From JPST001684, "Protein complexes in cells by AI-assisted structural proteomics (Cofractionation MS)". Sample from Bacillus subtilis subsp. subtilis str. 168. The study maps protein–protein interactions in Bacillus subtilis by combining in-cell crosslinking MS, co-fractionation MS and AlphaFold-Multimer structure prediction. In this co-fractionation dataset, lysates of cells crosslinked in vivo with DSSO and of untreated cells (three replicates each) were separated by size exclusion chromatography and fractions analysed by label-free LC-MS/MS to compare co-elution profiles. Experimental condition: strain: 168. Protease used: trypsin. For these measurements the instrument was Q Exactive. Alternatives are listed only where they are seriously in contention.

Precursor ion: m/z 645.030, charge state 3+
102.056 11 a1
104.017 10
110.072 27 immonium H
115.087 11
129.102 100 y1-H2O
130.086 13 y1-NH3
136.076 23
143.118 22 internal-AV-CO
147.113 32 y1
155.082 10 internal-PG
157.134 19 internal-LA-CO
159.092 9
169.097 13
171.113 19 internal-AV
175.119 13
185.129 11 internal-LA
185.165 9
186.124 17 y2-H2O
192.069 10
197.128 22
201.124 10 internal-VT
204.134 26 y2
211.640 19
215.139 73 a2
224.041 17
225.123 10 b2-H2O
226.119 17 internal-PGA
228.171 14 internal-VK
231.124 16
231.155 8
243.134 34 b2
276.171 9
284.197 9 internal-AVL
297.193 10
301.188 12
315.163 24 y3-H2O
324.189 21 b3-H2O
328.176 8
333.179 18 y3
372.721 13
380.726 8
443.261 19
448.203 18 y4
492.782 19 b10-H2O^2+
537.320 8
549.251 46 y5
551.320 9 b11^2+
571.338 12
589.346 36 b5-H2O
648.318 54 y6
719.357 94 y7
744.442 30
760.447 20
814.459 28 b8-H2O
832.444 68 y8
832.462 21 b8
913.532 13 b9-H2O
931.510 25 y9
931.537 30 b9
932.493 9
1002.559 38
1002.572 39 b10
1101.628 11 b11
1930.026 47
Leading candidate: EIVKHPGAVAVLAVTDEGK
Reliability: very high, 99%
Alternative assignments: none
Modifications: none
Calculated mass: 1932.0680 Da
Share of listed intensity explained: 71%
Bond coverage: 12 of 18
Species: Bacillus subtilis
Observed mass: 1932.068 Da